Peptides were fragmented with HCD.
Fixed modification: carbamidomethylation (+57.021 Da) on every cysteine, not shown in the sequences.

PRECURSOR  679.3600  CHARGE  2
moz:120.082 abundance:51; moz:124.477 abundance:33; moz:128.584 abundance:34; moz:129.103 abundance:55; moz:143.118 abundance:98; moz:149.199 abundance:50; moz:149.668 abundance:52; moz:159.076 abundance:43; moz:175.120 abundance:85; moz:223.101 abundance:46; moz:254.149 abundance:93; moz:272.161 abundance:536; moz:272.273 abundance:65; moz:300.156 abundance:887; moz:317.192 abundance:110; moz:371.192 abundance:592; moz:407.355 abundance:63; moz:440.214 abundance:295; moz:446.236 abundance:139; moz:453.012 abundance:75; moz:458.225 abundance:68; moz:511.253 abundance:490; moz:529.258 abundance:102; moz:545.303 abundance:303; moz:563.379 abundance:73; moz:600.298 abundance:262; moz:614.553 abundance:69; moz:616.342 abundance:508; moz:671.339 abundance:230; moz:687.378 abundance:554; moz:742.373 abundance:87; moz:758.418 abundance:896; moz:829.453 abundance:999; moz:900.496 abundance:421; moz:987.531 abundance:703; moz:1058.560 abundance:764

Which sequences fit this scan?
[Acetyl]-SGIASAAAAAVEAAR (0.99)

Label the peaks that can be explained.
a2 = 159.076, y1 = 175.120, a3 = 272.161, b3 = 300.156, y3 = 317.192, b4 = 371.192, b5-H2O = 440.214, y4 = 446.236, b5 = 458.225, b6-H2O = 511.253, b6 = 529.258, y5 = 545.303, b7 = 600.298, y6 = 616.342, b8 = 671.339, y7 = 687.378, b9 = 742.373, y8 = 758.418, y9 = 829.453, y10 = 900.496, y11 = 987.531, y12 = 1058.560

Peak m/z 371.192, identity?
m/z 371.192 is labelled b4, which refers to the first 4 residues (SGIA), charge 1+.

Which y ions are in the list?
y1, y3, y4, y5, y6, y7, y8, y9, y10, y11 and y12.